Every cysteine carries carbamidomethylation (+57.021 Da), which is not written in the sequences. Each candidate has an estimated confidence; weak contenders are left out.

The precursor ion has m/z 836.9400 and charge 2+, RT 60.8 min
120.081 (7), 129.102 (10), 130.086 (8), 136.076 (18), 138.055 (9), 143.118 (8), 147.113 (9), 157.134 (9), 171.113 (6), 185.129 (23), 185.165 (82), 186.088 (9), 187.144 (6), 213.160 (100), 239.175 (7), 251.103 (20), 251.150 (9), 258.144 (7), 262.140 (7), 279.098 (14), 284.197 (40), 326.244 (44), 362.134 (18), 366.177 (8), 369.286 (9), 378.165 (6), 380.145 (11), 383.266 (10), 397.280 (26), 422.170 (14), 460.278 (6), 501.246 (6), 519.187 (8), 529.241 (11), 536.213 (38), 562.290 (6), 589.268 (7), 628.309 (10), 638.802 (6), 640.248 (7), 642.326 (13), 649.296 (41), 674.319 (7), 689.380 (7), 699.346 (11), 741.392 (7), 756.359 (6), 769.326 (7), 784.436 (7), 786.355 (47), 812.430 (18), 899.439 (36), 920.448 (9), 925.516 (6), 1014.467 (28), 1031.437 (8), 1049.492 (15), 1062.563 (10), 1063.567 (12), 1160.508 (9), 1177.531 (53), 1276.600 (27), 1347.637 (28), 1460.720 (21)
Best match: IVLAVYDLHLNCDK [high]
Mods: only the fixed ones
Molecular formula: C75H121N19O22S
Calculated monoisotopic mass: 1671.8654 Da
Explained intensity: 78%
From protein: CUB domain-containing protein (JEQ12_011725, A0A836CSK9)
Residues: 183-196
Species: Ovis aries
Observed mass: 1671.865 Da
Order not shown by the fragments: I1-V2
Fragment annotation: 147.113 is y1+ +K; 262.140 is y2+ +D; 422.170 is y3+ +C; 536.213 is y4+ +N; 649.296 is y5+ +L; 786.355 is y6+ +H; 899.439 is y7+ +L; 1014.467 is y8+ +D; 1177.531 is y9+ +Y; 589.268 is y9++; 1276.600 is y10+ +V; 638.802 is y10++; 1347.637 is y11+ +A; 674.319 is y11++; 1460.720 is y12+ +L; 213.160 is b2+ +IV; 326.244 is b3+ +L; 397.280 is b4+ +A; 129.102 is y1-H2O+; 130.086 is y1-NH3+; 519.187 is y4-NH3+; 769.326 is y6-NH3+; 1160.508 is y9-NH3+; 185.165 is a2+; 369.286 is a4+; 143.118 is AV-CO internal; 157.134 is LA-CO internal; 171.113 is AV internal; 185.129 is LA internal; 251.103 is YD-CO internal; 251.150 is LH internal; 279.098 is YD internal; 284.197 is VLA internal; 366.177 is DLH internal; 378.165 is VYD internal; 383.266 is VLAV internal; 529.241 is YDLH internal; 136.076 is imm. Y

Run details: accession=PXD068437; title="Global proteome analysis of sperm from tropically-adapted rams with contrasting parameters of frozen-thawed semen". Organism: Ovis aries. Experimental condition: strain: hair sheep. The proteins were cleaved with trypsin. These spectra were measured on Q Exactive Plus.